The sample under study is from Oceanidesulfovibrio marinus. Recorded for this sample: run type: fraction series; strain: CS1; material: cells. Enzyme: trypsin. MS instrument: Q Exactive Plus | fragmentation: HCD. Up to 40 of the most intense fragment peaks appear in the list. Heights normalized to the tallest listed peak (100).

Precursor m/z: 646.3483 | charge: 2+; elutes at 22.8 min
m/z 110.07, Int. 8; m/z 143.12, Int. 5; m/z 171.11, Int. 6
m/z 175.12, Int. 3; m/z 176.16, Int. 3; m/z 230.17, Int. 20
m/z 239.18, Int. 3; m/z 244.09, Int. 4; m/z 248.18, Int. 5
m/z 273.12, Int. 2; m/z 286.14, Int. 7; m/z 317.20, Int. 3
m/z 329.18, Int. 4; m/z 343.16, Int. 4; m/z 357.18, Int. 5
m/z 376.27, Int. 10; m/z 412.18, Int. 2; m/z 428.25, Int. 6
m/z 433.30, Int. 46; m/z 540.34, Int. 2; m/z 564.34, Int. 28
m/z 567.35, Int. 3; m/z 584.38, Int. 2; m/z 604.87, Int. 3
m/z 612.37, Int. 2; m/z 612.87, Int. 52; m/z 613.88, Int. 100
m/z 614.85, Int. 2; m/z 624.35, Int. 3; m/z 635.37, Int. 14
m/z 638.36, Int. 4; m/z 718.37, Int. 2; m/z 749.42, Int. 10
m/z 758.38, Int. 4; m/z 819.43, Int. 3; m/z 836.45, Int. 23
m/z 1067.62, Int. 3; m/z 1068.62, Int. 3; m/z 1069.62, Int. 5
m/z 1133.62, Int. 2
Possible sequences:
  VADGLSNAMGK[TMT6plex] (confidence 0.99)
Mods: a TMT 6/10/11-plex tag on K11
Chemical formula: C51[13C]4H95N14[15N]O18S
Monoisotopic mass: 1290.6805 Da
Mass error: +1.2 ppm
Backbone bonds with an ion: 9 of 10
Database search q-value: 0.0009
Protein: Transcriptional regulator (DQK91_02595, A0A6P1ZN94)
Organism: Oceanidesulfovibrio marinus
Stretches of unproven order: V1-A2
Peak identities: {"a2": 143.12, "b2": 171.11, "whole tag": 230.17, "ADG internal": 244.09, "SNA internal": 273.12, "b3": 286.14, "b4": 343.16, "ADGL internal": 357.18, "y1": 376.27, "y2": 433.30, "y3": 564.34, "y4": 635.37, "y5": 749.42, "y6-NH3": 819.43, "y6": 836.45}